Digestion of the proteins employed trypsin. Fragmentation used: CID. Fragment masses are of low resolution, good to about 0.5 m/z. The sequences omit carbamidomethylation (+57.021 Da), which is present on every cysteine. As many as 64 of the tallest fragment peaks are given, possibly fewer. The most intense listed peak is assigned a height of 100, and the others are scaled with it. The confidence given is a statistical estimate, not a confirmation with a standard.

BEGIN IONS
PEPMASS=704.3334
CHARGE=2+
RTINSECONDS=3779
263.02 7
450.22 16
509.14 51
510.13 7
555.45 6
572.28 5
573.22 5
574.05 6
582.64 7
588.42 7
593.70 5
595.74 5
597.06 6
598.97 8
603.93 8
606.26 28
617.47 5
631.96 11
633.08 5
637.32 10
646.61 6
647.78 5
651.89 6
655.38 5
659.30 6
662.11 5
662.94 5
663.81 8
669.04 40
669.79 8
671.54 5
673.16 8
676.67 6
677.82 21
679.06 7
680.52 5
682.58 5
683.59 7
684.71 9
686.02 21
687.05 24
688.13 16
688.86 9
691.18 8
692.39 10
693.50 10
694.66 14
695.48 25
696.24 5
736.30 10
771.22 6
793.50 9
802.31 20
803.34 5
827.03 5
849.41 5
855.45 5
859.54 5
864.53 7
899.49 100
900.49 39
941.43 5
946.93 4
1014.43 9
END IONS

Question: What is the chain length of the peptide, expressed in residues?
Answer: Peptide length = 13 residues.

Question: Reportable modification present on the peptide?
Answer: No modification to report.

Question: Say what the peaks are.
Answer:
899.49  y9+
450.22  y9++
1014.43  y10+
263.02  b2+
509.14  b4+
802.31  b7+
606.26  y6+ or b5+
695.48  precursor-H2O++
510.13  b4+ 13C
803.34  b7+ 13C
900.49  y9+ 13C

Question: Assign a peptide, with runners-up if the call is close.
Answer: FDMDPPVGPFGTK
Confidence: very strong